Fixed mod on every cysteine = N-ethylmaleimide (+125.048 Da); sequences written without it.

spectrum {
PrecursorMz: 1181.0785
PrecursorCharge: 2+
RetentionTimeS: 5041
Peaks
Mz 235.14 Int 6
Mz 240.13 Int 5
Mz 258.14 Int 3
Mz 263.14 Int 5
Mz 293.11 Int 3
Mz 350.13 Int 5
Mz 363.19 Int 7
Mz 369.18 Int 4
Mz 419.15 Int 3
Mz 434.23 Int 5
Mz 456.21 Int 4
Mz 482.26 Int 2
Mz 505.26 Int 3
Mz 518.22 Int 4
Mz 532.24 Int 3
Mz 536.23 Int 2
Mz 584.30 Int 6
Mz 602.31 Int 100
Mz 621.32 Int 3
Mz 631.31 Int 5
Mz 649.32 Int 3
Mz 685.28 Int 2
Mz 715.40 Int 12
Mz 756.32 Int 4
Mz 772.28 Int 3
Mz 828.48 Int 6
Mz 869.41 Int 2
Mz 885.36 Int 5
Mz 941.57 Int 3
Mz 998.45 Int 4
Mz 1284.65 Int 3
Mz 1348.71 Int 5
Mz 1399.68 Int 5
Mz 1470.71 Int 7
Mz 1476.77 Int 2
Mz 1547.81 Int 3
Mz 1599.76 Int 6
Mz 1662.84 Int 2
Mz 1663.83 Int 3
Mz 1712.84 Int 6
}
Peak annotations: y3 +SEK at 363.19, y4 +A at 434.23, y5 +A at 505.26, y6 +P at 602.31, y7 +I at 715.40, y8 +L at 828.48, y9 +I at 941.57, y11 +CD at 1284.65, y12 +D at 1399.68, y13 +A at 1470.71, y14 +E at 1599.76, y15 +L at 1712.84, b2 +VY at 263.14, b5 +EGS at 536.23, b6 +I at 649.32, y2-H2O at 258.14, y6-H2O at 584.30, b5-H2O at 518.22, b6-H2O at 631.31, a2 at 235.14, a6 at 621.32, internal PAA at 240.13, internal YE at 293.11, internal YEG at 350.13, internal PAASE at 456.21
Putative peptide: VYEGSILEADCDILIPAASEK (confidence 99%)
Modified residues: only the fixed ones
Error: -1.4 ppm
Share of listed intensity explained: 82%
Backbone bonds with an ion: 14 of 20
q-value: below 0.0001
Source protein: Glutamate dehydrogenase 1, mitochondrial (Glud1, P10860)
Location: 366-386
Protein's organism: Rattus norvegicus

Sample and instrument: The sample material stems from Rattus norvegicus. Experimental condition: material: cardiac mitochondria; treatment: ex vivo ischemia-reperfusion; medium: hyperglycemic Krebs-Henseleit buffer. Protease: trypsin. Analysis was carried out on Q Exactive HF.